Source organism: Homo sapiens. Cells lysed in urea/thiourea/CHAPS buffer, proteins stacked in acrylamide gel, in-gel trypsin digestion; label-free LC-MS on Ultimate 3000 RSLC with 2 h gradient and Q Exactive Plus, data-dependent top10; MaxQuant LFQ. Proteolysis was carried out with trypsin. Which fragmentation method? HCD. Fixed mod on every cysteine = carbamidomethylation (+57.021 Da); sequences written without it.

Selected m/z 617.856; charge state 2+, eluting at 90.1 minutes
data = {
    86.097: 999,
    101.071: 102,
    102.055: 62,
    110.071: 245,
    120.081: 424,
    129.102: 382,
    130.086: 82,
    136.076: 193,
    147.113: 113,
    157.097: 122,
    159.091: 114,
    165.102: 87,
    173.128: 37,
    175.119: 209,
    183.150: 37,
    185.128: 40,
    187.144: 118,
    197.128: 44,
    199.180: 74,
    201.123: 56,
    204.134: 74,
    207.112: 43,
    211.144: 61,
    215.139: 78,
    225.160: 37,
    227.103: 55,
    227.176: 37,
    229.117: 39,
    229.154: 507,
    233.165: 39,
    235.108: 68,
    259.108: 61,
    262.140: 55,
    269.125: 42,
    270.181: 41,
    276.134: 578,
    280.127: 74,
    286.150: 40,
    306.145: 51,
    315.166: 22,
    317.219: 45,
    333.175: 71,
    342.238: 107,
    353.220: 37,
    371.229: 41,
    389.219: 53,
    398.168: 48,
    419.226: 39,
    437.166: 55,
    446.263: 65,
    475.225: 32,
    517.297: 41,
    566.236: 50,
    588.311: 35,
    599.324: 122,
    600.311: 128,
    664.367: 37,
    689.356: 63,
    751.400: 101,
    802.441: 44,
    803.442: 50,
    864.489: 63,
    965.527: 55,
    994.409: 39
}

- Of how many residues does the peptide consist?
  Its length is 12 residues.

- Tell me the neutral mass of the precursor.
  It comes to 1233.697 Da, via (m/z − 1.00728) × 2.

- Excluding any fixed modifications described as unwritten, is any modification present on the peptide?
  Modifications to report: none.

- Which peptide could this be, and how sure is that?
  {"GVLTLSFALADK": "99%"}

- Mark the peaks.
  86.10 imm L/I; 120.08 imm F; 129.10 a2; 157.10 b2; 147.11 y1; 751.40 y7; 130.09 y1-NH3; 333.18 y3; 446.26 y4; 864.49 y8; 262.14 y2; 965.53 y9; 306.15 int(SFA); 270.18 b3; 371.23 b4; 517.30 y5; 419.23 int(LSFA); 353.22 b4-H2O; 664.37 y6; 315.17 y3-H2O

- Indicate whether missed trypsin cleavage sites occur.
  None were missed.